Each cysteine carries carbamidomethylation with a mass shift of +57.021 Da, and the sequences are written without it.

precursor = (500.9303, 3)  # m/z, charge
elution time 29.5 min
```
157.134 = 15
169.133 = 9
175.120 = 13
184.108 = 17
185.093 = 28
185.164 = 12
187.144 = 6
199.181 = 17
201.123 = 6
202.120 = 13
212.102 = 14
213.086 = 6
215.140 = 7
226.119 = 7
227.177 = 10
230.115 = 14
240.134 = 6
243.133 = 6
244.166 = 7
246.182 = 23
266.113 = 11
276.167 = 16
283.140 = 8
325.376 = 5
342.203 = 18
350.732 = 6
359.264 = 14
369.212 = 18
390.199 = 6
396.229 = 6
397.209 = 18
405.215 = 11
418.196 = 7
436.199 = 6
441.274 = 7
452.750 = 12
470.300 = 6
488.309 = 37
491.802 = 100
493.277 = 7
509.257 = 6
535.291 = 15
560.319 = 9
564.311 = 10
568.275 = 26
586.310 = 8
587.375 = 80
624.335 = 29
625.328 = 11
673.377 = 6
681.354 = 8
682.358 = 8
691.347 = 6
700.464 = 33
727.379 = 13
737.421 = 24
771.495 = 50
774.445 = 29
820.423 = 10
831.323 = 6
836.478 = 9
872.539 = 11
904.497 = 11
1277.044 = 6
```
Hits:
1) KNTLESFIYETR (90%)
Error: +4.7 ppm | Order taken from the database: K1-E5, S6-F7
Identified fragments: 175.120 [y1], 226.119 [b2-17], 276.167 [y2], 405.215 [y3], 568.275 [y4], 586.310 [b5], 681.354 [y5], 820.423 [b7]

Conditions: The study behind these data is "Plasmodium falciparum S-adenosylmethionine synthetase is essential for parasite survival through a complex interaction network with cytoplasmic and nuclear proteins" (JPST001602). Sample details: organism: Plasmodium falciparum; strain: NF54; extract: streptavidin pull-down of biotinylated proteins; method: nanoLC-MS/MS Orbitrap Exploris 480 DDA positive mode. The peptides result from digestion with trypsin. Fragmentation = HCD.